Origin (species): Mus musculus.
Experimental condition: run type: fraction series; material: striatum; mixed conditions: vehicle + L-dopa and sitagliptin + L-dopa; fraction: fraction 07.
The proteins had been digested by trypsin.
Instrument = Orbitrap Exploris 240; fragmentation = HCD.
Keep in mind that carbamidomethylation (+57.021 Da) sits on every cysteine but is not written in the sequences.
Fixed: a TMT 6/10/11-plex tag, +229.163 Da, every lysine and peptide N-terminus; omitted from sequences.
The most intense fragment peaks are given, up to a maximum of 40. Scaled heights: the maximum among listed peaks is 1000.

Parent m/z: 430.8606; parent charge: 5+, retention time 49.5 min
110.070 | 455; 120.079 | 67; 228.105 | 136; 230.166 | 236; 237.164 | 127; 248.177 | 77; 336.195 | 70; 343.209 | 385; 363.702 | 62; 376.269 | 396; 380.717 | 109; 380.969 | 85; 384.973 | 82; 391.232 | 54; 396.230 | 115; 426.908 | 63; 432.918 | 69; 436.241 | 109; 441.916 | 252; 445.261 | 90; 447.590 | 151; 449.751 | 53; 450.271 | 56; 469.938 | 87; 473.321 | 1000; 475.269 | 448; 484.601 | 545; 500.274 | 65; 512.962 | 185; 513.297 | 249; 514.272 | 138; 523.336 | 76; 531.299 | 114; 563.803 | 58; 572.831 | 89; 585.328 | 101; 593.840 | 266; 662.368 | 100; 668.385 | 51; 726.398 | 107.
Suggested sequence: RALDLTMRHQILPK, probability 0.99
Molecular formula: C90[13C]8H170N26[15N]2O23S
Calculated monoisotopic mass: 2149.2923 Da
Mass error: -11.9 ppm
Share of listed intensity explained: 61%
Bond coverage: 7 of 13
Organism: Mus musculus
Measured neutral mass: 2149.267 Da
Order taken from the database: R1-D4, L5-T6, M7-R8
Assigned peaks: 110.070 imm H, 230.166 tag ion, 237.164 y_2 2+, 343.209 b_4 2+, 376.269 y_1, 391.232 b_5-NH3 2+, 396.230 b_8 3+, 441.916 b_9 3+, 450.271 b_6 2+, 473.321 y_2, 484.601 b_10 3+, 585.328 b_8-NH3 2+, 593.840 b_8 2+, 662.368 b_9 2+, 668.385 b_4-NH3, 726.398 b_10 2+